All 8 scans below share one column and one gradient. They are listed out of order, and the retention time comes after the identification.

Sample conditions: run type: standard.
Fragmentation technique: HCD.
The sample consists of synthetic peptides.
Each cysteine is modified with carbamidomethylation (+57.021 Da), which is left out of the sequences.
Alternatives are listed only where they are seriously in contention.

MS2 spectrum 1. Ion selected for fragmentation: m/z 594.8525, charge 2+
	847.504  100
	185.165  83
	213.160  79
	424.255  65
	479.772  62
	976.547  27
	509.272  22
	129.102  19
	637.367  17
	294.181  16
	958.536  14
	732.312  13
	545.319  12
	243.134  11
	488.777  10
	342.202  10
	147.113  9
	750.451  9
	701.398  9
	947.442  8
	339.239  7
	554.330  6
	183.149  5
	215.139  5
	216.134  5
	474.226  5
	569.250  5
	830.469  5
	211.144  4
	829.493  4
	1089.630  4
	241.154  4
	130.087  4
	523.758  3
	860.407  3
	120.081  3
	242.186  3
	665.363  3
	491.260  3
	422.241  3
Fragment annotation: y(1) (147.113) | y(2) (294.181) | y(3) (422.241) | y(4) (509.272) | y(5) (637.367) | y(6) (750.451) | y(7) (847.504) | y(7)^2 (424.255) | y(8) (976.547) | y(8)^2 (488.777) | y(9) (1089.630) | y(9)^2 (545.319) | b(2) (213.160) | b(3) (342.202) | y(1)-H2O (129.102) | y(1)-NH3 (130.087) | y(4)-H2O (491.260) | y(7)-H2O (829.493) | y(8)-H2O (958.536) | y(8)-H2O^2 (479.772) | a(2) (185.165) | int PL-CO (183.149) | int PL (211.144) | int LE-CO (215.139) | int KS (216.134) | int LK (242.186) | int LE (243.134) | int PLK (339.239) | int PLKSQ (554.330) | int PLKSQF (701.398) | immonium F (120.081)
Putative peptide: VLEPLKSQFK, 99%
RT (min): 29.9

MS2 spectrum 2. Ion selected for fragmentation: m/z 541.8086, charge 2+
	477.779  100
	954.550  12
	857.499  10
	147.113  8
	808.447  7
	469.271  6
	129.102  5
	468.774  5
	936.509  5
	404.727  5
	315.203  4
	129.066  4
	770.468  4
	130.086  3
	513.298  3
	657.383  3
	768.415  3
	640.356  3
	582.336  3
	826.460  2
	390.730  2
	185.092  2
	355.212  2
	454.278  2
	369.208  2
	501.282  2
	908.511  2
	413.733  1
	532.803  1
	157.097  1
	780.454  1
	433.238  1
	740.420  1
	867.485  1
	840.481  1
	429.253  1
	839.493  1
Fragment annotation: y(1) (147.113) | y(3) (315.203) | y(4) (501.282) | y(5) (657.383) | y(6) (770.468) | y(7) (857.499) | y(7)^2 (429.253) | y(8) (954.550) | y(8)^2 (477.779) | y(9)^2 (513.298) | b(2) (129.066) | b(6) (582.336) | b(7) (768.415) | b(8)^2 (433.238) | b(9) (936.509) | y(1)-H2O (129.102) | y(1)-NH3 (130.086) | y(5)-NH3 (640.356) | y(7)-H2O (839.493) | y(7)-NH3 (840.481) | y(8)-H2O^2 (468.774) | y(8)-NH3^2 (469.271) | a(7) (740.420) | a(9) (908.511) | p-H2O^2 (532.803) | int PS-CO (157.097) | int PS (185.092) | int PSLR (454.278)
Putative peptide: GAPSLRWPAK, 99%
RT (min): 29.7

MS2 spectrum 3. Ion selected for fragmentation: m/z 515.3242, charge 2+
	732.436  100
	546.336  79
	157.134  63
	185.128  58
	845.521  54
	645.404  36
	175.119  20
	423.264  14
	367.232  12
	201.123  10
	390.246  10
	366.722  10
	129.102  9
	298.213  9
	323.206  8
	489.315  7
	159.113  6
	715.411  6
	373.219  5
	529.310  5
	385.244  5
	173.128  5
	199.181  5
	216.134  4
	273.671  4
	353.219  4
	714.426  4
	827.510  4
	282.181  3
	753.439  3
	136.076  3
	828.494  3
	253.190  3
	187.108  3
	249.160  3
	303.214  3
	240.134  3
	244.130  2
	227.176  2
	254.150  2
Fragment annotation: y(1) (175.119) | y(2) (303.214) | y(3) (390.246) | y(4) (489.315) | y(5) (546.336) | y(5)^2 (273.671) | y(6) (645.404) | y(6)^2 (323.206) | y(7) (732.436) | y(7)^2 (366.722) | y(8) (845.521) | y(8)^2 (423.264) | b(2) (185.128) | b(3) (298.213) | b(4) (385.244) | y(3)-NH3 (373.219) | y(5)-NH3 (529.310) | y(7)-H2O (714.426) | y(7)-NH3 (715.411) | y(8)-H2O (827.510) | y(8)-NH3 (828.494) | b(4)-H2O (367.232) | a(2) (157.134) | int SV-CO (159.113) | int LS-CO (173.128) | int SV (187.108) | int LL-CO (199.181) | int LS (201.123) | int SK (216.134) | int LL (227.176) | int SVG (244.130)
Putative peptide: ALLSVGVSKR, 99%
RT (min): 27.5

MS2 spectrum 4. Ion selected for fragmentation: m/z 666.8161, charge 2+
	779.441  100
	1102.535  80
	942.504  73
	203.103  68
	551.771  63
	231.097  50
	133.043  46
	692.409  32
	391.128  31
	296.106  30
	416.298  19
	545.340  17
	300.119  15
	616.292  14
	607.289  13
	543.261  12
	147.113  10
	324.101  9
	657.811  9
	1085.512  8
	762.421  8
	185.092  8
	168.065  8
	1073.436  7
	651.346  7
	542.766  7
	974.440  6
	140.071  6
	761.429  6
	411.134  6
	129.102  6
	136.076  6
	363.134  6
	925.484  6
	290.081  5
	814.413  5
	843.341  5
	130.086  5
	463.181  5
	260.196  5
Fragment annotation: y(1) (147.113) | y(2) (260.196) | y(3) (416.298) | y(4) (545.340) | y(5) (692.409) | y(6) (779.441) | y(7) (942.504) | y(8) (1102.535) | y(8)^2 (551.771) | y(9)^2 (616.292) | b(2) (231.097) | b(3) (391.128) | b(8) (1073.436) | y(1)-H2O (129.102) | y(1)-NH3 (130.086) | y(6)-H2O (761.429) | y(6)-NH3 (762.421) | y(7)-NH3 (925.484) | y(8)-NH3 (1085.512) | y(8)-H2O^2 (542.766) | y(8)-NH3^2 (543.261) | y(9)-H2O^2 (607.289) | a(2) (203.103) | a(3) (363.134) | p-H2O^2 (657.811) | int EC (290.081) | int CY-CO (296.106) | int CY (324.101) | int CYS (411.134) | immonium C(cam) (133.043) | immonium Y (136.076)
Putative peptide: TECYSFERIK, 99%
RT (min): 26.9

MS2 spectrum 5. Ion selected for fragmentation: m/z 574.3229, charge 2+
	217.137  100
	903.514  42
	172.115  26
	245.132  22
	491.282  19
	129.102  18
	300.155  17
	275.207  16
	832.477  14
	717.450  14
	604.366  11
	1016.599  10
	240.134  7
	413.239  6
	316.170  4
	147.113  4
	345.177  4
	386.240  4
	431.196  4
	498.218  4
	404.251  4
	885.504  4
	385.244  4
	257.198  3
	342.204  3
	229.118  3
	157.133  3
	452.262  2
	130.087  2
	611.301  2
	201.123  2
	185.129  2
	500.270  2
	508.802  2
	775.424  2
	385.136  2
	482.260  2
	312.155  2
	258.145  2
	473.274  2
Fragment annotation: y(1) (147.113) | y(2) (275.207) | y(3) (404.251) | y(4) (491.282) | y(5) (604.366) | y(6) (717.450) | y(7) (832.477) | y(8) (903.514) | y(8)^2 (452.262) | y(9) (1016.599) | y(9)^2 (508.802) | b(2) (245.132) | b(3) (316.170) | b(4) (431.196) | y(1)-H2O (129.102) | y(1)-NH3 (130.087) | y(2)-H2O (257.198) | y(3)-H2O (386.240) | y(4)-H2O (473.274) | y(8)-H2O (885.504) | a(2) (217.137) | int LA-CO (157.133) | int LA (185.129) | int LS (201.123) | int DL (229.118) | int EK-H2O (240.134) | int EK (258.145) | int LAD (300.155) | int DLL (342.204) | int SEK (345.177) | int LADL (413.239)
Putative peptide: MLADLLSEKK, 99%
RT (min): 35.8

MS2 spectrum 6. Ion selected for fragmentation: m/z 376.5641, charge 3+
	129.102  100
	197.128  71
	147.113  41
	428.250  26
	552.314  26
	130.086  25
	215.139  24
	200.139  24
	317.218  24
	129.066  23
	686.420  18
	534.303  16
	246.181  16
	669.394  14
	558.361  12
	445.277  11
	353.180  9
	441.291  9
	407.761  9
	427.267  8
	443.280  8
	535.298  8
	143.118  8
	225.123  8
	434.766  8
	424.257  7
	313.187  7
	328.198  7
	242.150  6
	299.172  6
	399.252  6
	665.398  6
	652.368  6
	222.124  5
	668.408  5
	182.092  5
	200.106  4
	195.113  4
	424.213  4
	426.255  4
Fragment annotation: y(1) (147.113) | y(2) (246.181) | y(3) (317.218) | y(4) (445.277) | y(5) (558.361) | y(6) (686.420) | y(7)^2 (407.761) | y(8)^2 (443.280) | y(1)-H2O (129.102) | y(1)-NH3 (130.086) | y(4)-H2O (427.267) | y(4)-NH3 (428.250) | y(6)-NH3 (669.394) | y(7)-NH3^2 (399.252) | y(8)-NH3^2 (434.766) | b(2)-H2O (225.123) | b(4)-H2O (424.257) | b(5)-H2O (552.314) | b(6)-H2O (665.398) | a(2) (215.139) | int AK (200.139) | int QL (242.150) | int QAV (299.172) | int LQA (313.187) | int AKQ (328.198)
Putative peptide: EIAKQLQAVK, 99%
RT (min): 22.0

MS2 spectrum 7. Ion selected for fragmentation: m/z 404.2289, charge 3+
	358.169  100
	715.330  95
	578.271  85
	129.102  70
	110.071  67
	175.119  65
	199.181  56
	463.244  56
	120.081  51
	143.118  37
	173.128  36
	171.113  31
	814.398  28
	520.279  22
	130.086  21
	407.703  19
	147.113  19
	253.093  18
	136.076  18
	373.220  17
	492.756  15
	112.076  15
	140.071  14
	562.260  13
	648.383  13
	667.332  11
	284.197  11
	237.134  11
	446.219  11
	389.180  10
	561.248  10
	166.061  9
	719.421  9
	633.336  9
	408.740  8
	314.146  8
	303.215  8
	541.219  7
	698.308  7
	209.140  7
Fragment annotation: y(1) (175.119) | y(2) (303.215) | y(3) (463.244) | y(4) (578.271) | y(5) (715.330) | y(5)^2 (358.169) | y(6) (814.398) | y(6)^2 (407.703) | y(8)^2 (492.756) | b(3) (284.197) | y(3)-NH3 (446.219) | y(4)-NH3 (561.248) | y(5)-NH3 (698.308) | a(2) (199.181) | int LG-CO (143.118) | int LG (171.113) | int VH-CO (209.140) | int VH (237.134) | int HD (253.093) | int HDCK (541.219) | immonium H (110.071)
Putative peptide: LLGLVHDCKR, 99%
RT (min): 23.9

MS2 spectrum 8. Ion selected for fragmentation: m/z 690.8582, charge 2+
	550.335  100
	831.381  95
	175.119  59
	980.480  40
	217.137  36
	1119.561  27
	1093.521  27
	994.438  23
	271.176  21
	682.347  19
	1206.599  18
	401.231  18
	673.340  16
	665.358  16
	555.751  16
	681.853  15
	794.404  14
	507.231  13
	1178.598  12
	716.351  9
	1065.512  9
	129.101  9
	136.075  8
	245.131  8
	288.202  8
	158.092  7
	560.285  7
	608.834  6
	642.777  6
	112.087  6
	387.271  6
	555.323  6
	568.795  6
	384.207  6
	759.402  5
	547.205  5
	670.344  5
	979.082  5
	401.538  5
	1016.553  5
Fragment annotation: y(1) (175.119) | y(2) (288.202) | y(3) (387.271) | y(4) (550.335) | y(5) (665.358) | y(6) (794.404) | y(7) (980.480) | y(8)^2 (568.795) | b(2) (245.131) | b(3) (401.231) | b(5) (716.351) | b(6) (831.381) | b(7) (994.438) | b(8) (1093.521) | b(9) (1206.599) | y(1)-NH3 (158.092) | y(2)-NH3 (271.176) | y(8)-NH3 (1119.561) | y(8)-NH3^2 (560.285) | b(3)-NH3 (384.207) | a(2) (217.137) | a(8) (1065.512) | a(9) (1178.598) | p-H2O^2 (681.853) | p-NH3^2 (682.347) | immonium R-NH3 (112.087) | immonium Y (136.075)
Putative peptide: MIRWEDYVLR, 99%
RT (min): 44.0